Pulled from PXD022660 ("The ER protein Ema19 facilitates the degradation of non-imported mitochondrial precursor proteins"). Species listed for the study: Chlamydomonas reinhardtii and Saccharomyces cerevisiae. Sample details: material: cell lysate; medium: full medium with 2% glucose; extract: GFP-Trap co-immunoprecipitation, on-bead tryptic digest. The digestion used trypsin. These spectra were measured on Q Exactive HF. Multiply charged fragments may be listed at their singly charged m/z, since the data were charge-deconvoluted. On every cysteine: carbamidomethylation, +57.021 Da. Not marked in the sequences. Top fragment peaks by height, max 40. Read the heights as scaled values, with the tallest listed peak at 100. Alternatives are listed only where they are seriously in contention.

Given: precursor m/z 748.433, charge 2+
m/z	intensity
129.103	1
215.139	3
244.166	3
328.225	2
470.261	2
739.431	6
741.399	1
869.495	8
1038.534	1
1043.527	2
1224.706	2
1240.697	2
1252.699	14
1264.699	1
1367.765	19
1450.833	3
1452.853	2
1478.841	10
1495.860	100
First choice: TLLIADSRRPEPK, 0.90
Molecular formula: C65H114N20O20
Backbone bonds with an ion: 5 of 12
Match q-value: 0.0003
Organism: Saccharomyces cerevisiae
Neutral mass: 1494.851 Da
Residues whose order the peaks leave open: T1-L2, I4-D6, S7-R9, P10-E11, P12-K13
Peaks accounted for:
mz,ion
1495.860,precursor
1252.699,b11
869.495,y7
739.431,precursor-H2O^2
215.139,b2
244.166,y2
328.225,b3
1224.706,a11
470.261,y4
1038.534,y9-NH3
1264.699,y11-NH3
129.103,y1-H2O